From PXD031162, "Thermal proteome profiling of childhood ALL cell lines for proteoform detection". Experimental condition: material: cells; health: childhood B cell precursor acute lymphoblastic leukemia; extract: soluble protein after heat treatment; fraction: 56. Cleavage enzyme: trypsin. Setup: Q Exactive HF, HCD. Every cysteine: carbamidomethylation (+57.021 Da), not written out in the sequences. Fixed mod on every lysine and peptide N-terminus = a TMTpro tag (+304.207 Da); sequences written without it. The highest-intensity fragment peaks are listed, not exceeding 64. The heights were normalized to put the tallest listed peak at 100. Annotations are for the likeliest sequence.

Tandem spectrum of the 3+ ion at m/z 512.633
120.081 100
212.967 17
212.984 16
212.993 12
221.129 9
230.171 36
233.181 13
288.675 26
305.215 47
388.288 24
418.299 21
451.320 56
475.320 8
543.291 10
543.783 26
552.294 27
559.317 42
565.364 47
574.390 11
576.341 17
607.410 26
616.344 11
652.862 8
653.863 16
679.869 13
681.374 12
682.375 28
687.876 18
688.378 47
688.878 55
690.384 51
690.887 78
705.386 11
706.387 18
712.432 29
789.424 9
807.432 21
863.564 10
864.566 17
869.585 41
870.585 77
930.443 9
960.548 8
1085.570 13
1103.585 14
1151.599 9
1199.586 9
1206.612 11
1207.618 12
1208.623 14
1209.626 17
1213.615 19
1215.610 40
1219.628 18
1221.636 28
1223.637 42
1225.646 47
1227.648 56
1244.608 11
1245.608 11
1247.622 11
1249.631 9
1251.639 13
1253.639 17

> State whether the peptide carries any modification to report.
Nope.

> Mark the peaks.
ion	m/z
y1	451.320
y2	565.364
y3	712.432
y5	960.548
b2	576.341
b2^2+	288.675
b6	1085.570
b6^2+	543.291
b2-NH3	559.317
b3-NH3	706.387
b4-NH3	807.432
imm. F	120.081
tag ion	305.215

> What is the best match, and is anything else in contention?
RDFTFNK
Match confidence: very likely, 95%

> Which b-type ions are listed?
b2 and b6.

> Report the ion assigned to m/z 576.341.
What appears at m/z 576.341 is b2, namely the first 2 residues (RD), charge 1+.

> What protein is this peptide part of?
Lysosomal alpha-glucosidase (GAA, P10253), residues 412 to 418.